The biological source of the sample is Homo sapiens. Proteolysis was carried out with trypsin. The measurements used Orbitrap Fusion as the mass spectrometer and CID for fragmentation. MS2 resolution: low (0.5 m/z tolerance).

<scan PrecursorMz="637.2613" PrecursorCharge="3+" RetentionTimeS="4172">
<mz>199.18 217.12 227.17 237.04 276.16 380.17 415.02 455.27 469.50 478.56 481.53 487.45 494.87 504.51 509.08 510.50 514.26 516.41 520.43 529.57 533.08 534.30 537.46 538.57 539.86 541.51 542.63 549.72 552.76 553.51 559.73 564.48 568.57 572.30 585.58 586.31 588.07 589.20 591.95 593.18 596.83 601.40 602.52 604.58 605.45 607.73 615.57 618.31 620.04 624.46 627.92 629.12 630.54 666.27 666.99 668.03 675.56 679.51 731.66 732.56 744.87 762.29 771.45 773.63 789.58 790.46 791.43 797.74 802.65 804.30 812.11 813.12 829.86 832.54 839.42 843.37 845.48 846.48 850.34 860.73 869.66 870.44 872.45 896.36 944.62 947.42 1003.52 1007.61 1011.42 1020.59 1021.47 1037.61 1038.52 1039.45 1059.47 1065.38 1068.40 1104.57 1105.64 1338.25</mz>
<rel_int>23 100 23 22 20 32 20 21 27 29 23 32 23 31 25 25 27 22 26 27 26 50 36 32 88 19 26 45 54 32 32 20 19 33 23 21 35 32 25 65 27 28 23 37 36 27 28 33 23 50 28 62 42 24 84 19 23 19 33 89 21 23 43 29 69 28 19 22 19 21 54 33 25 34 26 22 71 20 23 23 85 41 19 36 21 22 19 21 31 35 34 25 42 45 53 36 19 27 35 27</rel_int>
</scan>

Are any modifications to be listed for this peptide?
Yes. To be listed: carbamidomethylation on C4.

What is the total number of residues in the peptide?
16 residues long.

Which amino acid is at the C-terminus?
The residue is arginine (R).

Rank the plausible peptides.
1) GDDC[Carbamidomethyl]MFSHDPLTEETR	high

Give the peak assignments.
- y2, 276.16
- b9^2, 533.08
- y4, 534.30
- y9^2, 549.72
- y10^2, 593.18
- y11^2, 666.27
- y13^2, 812.11
- y7, 845.48
- y7 iso1, 846.48
- y14^2, 869.66
- b9, 1065.38

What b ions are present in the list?
b9.

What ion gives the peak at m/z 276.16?
Peak m/z 276.16 -> y2: the last 2 residues (TR), charge 1+.

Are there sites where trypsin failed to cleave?
No missed sites.